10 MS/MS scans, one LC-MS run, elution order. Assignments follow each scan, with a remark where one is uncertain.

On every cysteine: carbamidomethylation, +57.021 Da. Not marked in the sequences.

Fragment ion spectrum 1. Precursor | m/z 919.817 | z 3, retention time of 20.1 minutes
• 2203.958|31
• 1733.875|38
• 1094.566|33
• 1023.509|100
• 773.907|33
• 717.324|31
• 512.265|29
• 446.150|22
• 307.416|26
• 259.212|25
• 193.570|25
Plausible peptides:
1. SKGHIKPAVSEQEATVAPPSAAQPEAR via the M+1 peak (prob. 0.60)
Interpreted peaks: 512.265 is y10++, 773.907 is b15-NH3++, 1023.509 is y10+, 1094.566 is y11+, 1733.875 is y17-H2O+

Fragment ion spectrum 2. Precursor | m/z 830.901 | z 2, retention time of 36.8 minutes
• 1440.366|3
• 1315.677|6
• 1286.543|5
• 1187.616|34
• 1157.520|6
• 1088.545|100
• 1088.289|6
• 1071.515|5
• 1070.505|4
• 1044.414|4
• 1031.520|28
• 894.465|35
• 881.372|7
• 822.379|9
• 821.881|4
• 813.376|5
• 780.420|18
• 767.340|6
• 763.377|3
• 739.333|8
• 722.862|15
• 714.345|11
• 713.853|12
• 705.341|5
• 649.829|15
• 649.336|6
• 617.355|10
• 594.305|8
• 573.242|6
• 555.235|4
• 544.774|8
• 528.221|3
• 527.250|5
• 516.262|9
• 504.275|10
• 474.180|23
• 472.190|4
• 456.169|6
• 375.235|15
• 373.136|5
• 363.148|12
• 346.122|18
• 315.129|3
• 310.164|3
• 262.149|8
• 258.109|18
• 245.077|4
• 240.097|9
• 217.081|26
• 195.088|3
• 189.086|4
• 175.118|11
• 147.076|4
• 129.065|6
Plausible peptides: none found

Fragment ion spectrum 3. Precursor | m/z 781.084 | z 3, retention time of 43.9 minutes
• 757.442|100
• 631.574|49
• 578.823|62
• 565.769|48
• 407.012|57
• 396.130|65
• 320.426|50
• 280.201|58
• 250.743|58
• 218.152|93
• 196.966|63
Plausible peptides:
1. VATVTNHFGAWPSSKPIITDAK via the M+1 peak (prob. 0.60)
Interpreted peaks: 218.152 is y2+, 578.823 is y11++, 757.442 is y7+

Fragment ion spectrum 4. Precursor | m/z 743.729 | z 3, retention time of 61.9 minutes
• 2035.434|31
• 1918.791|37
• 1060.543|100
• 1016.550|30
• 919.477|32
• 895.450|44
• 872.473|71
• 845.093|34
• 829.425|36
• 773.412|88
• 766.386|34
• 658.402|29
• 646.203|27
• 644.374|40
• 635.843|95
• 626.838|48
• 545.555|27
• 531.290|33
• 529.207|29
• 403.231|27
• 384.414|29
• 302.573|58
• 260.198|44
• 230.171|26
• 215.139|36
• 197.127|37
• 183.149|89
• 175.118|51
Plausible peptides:
1. IKEESEIIEGEVVEIQIDR via the M+1 peak (prob. 0.90)
Modifications: none; Share of listed intensity explained: 27%; Backbone bonds with an ion: 7 of 18; Protein's organism: Aspergillus brasiliensis
Interpreted peaks: 175.118 is y1+, 403.231 is y3+, 531.290 is y4+, 644.374 is y5+, 773.412 is y6+, 829.425 is b7+, 872.473 is y7+

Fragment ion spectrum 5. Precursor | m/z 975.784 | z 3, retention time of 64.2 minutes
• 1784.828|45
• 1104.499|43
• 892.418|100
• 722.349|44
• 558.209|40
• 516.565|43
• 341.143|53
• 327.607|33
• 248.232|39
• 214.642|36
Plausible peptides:
1. QETSFEAFSIPQ[Deamidated]DPKNPDGPQYNWK via the M+1 peak (prob. 0.45)
2. QETSFEAFSIPQDPKN[Deamidated]PDGPQYNWK via the M+1 peak (prob. 0.15)
Interpreted peaks for the leading candidate: 341.143 is b3-H2O+, 722.349 is y12++, 892.418 is y7+, 1104.499 is y9+, 1784.828 is y15+

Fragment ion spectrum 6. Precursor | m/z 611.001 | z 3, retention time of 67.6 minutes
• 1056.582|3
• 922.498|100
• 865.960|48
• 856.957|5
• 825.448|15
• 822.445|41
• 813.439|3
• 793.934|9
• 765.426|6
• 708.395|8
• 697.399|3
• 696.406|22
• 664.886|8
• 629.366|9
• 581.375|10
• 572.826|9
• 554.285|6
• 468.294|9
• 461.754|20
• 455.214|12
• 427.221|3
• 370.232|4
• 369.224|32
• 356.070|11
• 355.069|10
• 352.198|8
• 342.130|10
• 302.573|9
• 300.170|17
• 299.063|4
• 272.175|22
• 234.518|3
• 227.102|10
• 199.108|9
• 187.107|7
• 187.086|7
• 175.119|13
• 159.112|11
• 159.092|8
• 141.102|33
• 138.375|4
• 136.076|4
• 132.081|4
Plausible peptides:
1. VSGGNSALAEVVNSLTRR via the M+1 peak (prob. 0.99)
Modifications: none; Share of listed intensity explained: 31%; Backbone bonds with an ion: 9 of 17; Protein's organism: Aspergillus brasiliensis
Interpreted peaks: 159.112 is a2+, 175.119 is y1+, 187.107 is b2+, 572.826 is y10++, 629.366 is y11++, 664.886 is y12++, 708.395 is y13++, 765.426 is y14++, 793.934 is y15++, 813.439 is y16-H2O++, 822.445 is y16++, 856.957 is y17-H2O++, 865.960 is y17++, 1056.582 is y9-NH3+

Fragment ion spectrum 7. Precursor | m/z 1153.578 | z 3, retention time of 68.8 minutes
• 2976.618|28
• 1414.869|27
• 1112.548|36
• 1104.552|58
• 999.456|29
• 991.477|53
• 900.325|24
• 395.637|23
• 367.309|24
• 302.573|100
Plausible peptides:
1. LGTYNGHQGAIWTVDVSPNTQILATGSADNTVR via the M+2 peak (prob. 0.55)
Interpreted peaks: 991.477 is y10+, 999.456 is b10+, 1104.552 is y11+, 1112.548 is b11+

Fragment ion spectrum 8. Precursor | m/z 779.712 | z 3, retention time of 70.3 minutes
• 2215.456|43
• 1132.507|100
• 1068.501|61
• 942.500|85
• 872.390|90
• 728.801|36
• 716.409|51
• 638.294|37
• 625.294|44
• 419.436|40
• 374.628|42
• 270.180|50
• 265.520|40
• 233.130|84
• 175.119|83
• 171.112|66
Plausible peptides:
1. VAVIGGSIDYTGAPYFSSM[Oxidation]ASAR via the M+1 peak (prob. 0.90)
Modifications: oxidation on M19; Share of listed intensity explained: 45%; Backbone bonds with an ion: 6 of 22; Protein's organism: Aspergillus brasiliensis
Interpreted peaks: 171.112 is b2+, 175.119 is y1+, 270.180 is b3+, 638.294 is y6+, 872.390 is y8+, 1132.507 is y10+

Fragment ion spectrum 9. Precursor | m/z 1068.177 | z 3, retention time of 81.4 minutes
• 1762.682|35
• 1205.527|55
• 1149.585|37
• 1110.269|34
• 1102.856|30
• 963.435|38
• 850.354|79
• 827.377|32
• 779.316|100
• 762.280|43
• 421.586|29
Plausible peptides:
1. VTNFSSDVKDAENYTVLLNQLAPEMCSR via the M+1 peak (prob. 0.40)
2. VTNFSSDVKDAEN[Deamidated]YTVLLNQLAPEMCSR (prob. 0.10)
3. VTN[Deamidated]FSSDVKDAENYTVLLNQLAPEMCSR (prob. 0.10)
Interpreted peaks for the leading candidate: 762.280 is y6-NH3+, 779.316 is y6+, 827.377 is b15-H2O++, 850.354 is y7+, 963.435 is y8+, 1205.527 is y10+

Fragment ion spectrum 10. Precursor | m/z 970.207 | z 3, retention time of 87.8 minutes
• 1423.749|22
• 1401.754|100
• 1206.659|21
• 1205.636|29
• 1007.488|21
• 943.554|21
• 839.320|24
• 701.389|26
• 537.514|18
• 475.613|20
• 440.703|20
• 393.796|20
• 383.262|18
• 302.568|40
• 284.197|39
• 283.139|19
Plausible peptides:
1. LAVVPQGGNTGLVGGSVPVFDEIVINLSR via the M+1 peak (prob. 0.60)
Interpreted peaks: 283.139 is int(PQG), 284.197 is b3+, 383.262 is b4+, 701.389 is y12++, 943.554 is y8+, 1205.636 is y10+, 1206.659 is b13+, 1401.754 is y12+

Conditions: Origin (species): Aspergillus brasiliensis CBS 101740. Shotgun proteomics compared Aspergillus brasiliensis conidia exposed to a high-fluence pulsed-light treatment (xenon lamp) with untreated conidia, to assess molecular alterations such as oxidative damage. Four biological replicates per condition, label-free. Experimental condition: strain: CBS 101740; material: conidia; treatment: pulsed light; dose: 1.24 J/cm2. Cleavage enzyme: trypsin. Instrument of acquisition: Q Exactive HF.